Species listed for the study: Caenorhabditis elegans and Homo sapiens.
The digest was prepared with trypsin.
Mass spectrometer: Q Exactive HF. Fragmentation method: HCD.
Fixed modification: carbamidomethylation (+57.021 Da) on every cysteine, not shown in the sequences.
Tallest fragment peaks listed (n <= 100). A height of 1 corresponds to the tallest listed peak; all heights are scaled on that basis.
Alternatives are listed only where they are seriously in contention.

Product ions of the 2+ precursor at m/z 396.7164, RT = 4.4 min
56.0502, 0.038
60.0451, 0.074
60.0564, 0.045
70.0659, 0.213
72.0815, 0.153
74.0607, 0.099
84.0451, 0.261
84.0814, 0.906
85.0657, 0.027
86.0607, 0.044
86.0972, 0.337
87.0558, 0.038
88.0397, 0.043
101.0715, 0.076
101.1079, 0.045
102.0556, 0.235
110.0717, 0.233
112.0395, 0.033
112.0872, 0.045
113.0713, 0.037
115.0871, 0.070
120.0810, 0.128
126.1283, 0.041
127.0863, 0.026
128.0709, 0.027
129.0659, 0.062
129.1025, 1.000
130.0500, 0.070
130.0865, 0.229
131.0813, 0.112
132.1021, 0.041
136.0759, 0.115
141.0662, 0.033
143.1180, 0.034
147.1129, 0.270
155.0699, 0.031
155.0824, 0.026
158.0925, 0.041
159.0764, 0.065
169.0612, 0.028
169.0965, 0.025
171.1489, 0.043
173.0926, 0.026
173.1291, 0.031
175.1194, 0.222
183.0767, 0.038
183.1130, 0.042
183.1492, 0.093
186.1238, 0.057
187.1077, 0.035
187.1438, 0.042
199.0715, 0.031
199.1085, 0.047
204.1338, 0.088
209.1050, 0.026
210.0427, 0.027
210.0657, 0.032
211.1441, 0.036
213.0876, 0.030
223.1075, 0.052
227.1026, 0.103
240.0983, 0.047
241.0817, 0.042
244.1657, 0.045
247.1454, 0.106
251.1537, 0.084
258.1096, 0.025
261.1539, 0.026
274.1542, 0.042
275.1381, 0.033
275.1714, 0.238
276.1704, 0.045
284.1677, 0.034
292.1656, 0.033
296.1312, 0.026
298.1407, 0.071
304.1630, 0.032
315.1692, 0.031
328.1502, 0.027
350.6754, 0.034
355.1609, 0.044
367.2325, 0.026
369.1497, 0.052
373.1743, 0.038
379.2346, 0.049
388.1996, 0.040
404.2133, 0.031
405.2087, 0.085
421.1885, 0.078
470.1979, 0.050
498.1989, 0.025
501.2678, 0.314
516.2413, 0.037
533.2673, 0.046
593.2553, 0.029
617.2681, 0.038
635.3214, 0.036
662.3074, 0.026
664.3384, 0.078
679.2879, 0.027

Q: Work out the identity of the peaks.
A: 129.1025 = y1-H2O, 84.0814 = imm(K-NH3), 501.2678 = y5, 147.1129 = y1, 84.0451 = imm(E-H2O), 275.1714 = y3, 102.0556 = imm(E), 130.0865 = y1-NH3, 70.0659 = imm(P), 136.0759 = imm(Y), 204.1338 = y2, 664.3384 = y6, 298.1407 = internal-PEA, 186.1238 = y2-H2O, 240.0983 = internal-EAG-H2O, 101.1079 = a1, 355.1609 = internal-PEAG, 274.1542 = b2-H2O, 388.1996 = p-NH3++, 187.1077 = y2-NH3, 292.1656 = b2, 275.1381 = b2-NH3, 404.2133 = y4, 258.1096 = internal-EAG

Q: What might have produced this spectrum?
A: KYPEAGK
ID confidence: high, 99%